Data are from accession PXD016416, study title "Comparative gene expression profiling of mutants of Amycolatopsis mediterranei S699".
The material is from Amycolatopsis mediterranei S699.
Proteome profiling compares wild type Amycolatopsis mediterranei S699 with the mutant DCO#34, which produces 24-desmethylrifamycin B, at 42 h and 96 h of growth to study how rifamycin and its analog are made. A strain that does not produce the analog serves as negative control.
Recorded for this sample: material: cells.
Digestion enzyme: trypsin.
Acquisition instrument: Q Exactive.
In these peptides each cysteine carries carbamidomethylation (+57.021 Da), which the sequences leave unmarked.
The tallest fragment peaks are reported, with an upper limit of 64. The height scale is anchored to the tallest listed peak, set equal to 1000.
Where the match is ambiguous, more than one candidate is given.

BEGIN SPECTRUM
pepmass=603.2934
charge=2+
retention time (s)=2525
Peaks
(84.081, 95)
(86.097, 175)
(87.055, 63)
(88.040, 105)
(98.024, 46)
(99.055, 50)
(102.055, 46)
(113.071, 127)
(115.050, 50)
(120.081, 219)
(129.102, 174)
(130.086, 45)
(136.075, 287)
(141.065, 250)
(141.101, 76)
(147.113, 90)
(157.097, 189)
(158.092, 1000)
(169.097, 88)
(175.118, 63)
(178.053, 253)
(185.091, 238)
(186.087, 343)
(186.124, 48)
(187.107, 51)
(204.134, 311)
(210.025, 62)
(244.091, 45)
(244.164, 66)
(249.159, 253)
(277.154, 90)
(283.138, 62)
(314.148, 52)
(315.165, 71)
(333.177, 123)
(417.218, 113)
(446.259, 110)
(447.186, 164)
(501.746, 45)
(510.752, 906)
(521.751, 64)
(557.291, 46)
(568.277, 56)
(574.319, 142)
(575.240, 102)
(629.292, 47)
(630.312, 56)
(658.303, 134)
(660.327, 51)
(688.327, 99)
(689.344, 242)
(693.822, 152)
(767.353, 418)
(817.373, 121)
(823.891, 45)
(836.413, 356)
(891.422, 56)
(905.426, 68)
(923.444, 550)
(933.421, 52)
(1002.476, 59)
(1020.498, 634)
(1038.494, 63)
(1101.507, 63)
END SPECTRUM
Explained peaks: 158.092: a2, 510.752: y9++, 1020.498: y9, 923.444: y8, 836.413: y7, 186.087: b2, 204.134: y2, 689.344: y6, 185.091: int(PS), 120.081: imm(F), 157.097: int(PS-CO), 86.097: imm(L/I), 129.102: y1-H2O, 447.186: int(PSFD), 574.319: y5, 333.177: y3, 446.259: y4, 88.040: imm(D), 688.327: int(PSFDQL), 84.081: imm(K-NH3), 147.113: y1, 169.097: int(AP), 141.101: int(AP-CO), 315.165: y3-H2O, 905.426: y8-H2O, 87.055: a1, 283.138: b3, 187.107: y2-NH3, 186.124: y2-H2O, 102.055: imm(E), 557.291: y5-NH3, 501.746: y9-H2O++, 244.091: int(DQ), 130.086: y1-NH3
What it could be:
* NAPSFDQLEGK: 0.99
Molecular formula: C52H80N14O19 | Calculated mass: 1204.5724 Da | Share of listed intensity explained: 68% | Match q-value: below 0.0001 | Protein's organism: Amycolatopsis mediterranei